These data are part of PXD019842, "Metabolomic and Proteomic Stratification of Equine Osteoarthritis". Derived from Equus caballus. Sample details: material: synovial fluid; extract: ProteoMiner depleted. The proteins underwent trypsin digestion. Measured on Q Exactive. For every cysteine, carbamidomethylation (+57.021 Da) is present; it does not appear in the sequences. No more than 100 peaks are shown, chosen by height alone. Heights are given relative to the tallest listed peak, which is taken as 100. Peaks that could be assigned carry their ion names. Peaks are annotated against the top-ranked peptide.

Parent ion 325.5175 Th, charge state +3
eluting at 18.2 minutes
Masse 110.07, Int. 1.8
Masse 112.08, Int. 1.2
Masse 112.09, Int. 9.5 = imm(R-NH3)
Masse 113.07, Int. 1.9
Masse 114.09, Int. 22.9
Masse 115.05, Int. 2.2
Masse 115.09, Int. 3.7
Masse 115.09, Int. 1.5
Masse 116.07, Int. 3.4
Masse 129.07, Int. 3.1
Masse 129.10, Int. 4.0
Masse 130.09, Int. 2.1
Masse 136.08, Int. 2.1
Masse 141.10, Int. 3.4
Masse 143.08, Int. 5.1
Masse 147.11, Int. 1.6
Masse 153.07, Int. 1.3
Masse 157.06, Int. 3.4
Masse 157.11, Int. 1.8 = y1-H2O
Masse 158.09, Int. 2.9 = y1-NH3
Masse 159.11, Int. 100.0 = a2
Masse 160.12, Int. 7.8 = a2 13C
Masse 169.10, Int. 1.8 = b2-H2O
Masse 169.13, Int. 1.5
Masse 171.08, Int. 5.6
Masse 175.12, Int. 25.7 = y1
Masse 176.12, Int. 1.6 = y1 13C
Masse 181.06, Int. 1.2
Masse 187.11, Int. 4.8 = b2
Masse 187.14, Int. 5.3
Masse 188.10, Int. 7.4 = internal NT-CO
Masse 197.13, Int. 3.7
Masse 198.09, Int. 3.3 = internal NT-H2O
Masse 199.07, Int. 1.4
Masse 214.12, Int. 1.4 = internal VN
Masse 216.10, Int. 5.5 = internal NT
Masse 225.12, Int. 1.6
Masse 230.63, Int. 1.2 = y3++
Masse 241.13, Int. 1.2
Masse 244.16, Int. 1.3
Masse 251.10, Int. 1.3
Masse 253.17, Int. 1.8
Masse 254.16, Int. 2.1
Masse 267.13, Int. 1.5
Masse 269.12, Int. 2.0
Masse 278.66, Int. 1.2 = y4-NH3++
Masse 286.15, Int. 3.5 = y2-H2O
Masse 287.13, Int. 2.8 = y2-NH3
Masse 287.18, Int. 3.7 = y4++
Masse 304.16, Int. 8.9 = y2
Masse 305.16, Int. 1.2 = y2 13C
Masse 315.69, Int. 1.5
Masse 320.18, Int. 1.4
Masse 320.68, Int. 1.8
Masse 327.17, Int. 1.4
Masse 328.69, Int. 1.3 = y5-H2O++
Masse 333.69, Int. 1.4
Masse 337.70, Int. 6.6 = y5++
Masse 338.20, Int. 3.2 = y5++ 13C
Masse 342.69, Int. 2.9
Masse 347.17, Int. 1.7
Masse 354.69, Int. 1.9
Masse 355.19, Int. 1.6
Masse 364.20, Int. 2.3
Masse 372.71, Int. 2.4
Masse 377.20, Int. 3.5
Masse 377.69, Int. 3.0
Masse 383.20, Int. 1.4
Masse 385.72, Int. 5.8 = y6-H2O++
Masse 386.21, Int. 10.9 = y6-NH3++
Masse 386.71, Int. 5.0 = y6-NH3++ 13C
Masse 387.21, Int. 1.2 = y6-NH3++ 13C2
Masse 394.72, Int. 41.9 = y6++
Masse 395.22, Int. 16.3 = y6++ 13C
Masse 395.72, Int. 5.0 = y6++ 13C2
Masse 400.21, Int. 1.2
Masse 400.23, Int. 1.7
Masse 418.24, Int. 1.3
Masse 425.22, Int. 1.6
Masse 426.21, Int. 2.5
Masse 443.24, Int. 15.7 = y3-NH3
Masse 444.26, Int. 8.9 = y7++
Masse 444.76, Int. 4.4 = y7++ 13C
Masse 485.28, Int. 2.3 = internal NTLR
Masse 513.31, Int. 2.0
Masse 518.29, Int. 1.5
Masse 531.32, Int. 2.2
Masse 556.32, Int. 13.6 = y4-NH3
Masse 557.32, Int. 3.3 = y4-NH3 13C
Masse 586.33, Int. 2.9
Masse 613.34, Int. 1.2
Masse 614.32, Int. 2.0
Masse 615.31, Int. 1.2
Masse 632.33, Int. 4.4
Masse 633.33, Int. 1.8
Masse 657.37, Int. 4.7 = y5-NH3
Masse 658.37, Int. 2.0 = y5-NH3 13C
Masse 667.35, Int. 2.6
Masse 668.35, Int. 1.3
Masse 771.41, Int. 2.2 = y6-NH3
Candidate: SVNTLRER, probability 0.99
PTMs: none
Molecular formula: C39H71N15O14
Calculated mass: 973.5305 Da
Error: +0.2 ppm
Bonds covered: 7 of 7
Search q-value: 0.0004
Protein: Apolipoprotein E (APOE, F6VBP9)
Taxon: Equus caballus
Precursor neutral mass: 973.531 Da
Order taken from the database: none